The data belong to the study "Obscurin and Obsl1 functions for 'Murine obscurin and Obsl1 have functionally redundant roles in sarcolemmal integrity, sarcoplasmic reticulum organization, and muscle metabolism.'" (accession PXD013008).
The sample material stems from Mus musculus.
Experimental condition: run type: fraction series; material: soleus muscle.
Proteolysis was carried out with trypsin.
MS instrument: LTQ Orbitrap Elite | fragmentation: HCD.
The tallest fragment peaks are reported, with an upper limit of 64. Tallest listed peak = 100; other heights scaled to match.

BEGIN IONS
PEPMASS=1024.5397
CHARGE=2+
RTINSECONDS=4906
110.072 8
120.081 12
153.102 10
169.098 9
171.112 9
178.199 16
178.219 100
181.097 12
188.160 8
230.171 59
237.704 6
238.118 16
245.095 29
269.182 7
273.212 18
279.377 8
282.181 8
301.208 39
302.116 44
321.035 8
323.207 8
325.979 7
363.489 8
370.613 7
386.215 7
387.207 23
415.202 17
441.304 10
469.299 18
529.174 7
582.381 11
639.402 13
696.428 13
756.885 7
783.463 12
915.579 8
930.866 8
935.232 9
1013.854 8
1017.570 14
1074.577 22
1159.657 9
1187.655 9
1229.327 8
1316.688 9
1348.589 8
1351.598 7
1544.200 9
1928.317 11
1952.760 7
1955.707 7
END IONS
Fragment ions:
301.208 → b1 +[TMT6plex]-A
469.299 → b3 +PA
582.381 → b4 +L
639.402 → b5 +G
696.428 → b6 +G
783.463 → b7 +S
1017.570 → b9 +FS
1074.577 → b10 +G
1187.655 → b11 +L
1316.688 → b12 +E
273.212 → a1
441.304 → a3
282.181 → int PAL
302.116 → int PM[Oxidation]G
415.202 → int PM[Oxidation]GL
120.081 → Imm-F
230.171 → whole tag
Shortlist:
1. [TMT6plex]-APALGGSFSGLEPM[Oxidation]GLLW (likely)
2. [TMT6plex]-APALGGSFSGLEPMGLLW[Oxidation] (long shot)
3. [TMT6plex]-APALGGSFSGLEP[Oxidation]MGLLW (long shot)
Species: Mus musculus
Measured neutral mass: 2047.065 Da